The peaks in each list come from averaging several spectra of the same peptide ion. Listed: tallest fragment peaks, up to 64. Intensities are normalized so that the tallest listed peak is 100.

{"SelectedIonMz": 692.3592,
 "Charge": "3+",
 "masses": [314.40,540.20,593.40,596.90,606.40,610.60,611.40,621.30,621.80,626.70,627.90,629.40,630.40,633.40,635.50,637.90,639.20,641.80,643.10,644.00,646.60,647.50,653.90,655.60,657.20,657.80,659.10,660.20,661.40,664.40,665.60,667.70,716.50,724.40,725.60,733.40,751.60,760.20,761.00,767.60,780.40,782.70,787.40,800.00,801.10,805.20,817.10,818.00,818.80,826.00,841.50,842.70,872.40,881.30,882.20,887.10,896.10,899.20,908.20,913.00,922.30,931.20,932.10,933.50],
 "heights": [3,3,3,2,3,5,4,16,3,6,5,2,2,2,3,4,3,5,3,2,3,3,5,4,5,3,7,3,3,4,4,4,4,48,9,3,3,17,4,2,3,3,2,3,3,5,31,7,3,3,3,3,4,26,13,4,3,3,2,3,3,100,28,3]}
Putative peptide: TIVENAPVYM[+15.9949]HPSGVLFGK (fairly confident)
Mods: oxidation on M10; Theoretical neutral mass: 2074.0557 Da; Bond coverage: 5 of 18; Residues whose order the peaks leave open: T1-I2, P7-K19
Matched peaks:
931.20  y17^2+
724.40  y13^2+
817.10  y15^2+
881.30  y16^2+
760.20  y14^2+
621.30  y17^3+

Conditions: Material from Schizosaccharomyces pombe was analysed. Spectra were acquired by CID fragmentation. Fragment masses are of low resolution, good to about 0.5 m/z.